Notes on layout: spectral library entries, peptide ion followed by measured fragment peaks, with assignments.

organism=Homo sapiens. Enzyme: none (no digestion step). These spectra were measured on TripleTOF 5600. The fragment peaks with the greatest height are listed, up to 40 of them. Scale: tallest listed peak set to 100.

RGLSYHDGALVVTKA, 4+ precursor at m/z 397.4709
110.072,28 imm. H
129.102,36
201.125,4 y_2-NH3
212.138,5
218.150,24 y_2
230.146,18
253.089,5
319.197,30 y_3
400.259,5 y_4-H2O
414.241,8 b_4
414.253,9
415.711,4
418.265,59 y_4
479.737,6
517.330,11 y_5
517.345,7
549.308,34 a_5
549.325,21
577.286,12
577.303,23
577.315,25 b_5
577.327,18
686.355,4
714.347,12
714.373,5 b_6
757.407,5
793.426,4
793.459,4
829.380,38 b_7
886.410,70 b_8
911.450,4
929.452,23 a_9
929.480,6
957.437,100 b_9
957.474,6
1042.543,18 a_10
1070.532,69 b_10
1169.582,7
1169.616,17 b_11
1586.883,8
Est. probability: 99%

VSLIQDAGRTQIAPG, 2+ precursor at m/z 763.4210
169.096,16 b_2-H2O
173.097,33
213.119,22
242.142,17
244.124,14
282.174,20
295.155,18
373.161,13
451.241,11
497.238,14
523.237,16
595.328,13
670.388,15
698.402,15
753.430,13
799.446,16 y_8
813.413,16
841.440,14
870.462,32 y_9
881.377,11
940.534,15 b_9
985.501,17 y_10
1025.540,16
1109.566,11
1113.565,50 y_11
1124.600,11
1141.663,11
1169.632,32 b_11
1221.540,11
1236.672,14
1254.756,37
1282.724,37 b_12
1307.747,14
1309.794,11
1315.639,11
1325.752,42 a_13
1353.766,100 b_13
1363.680,12
1479.758,20
1550.804,16
Est. probability: 99%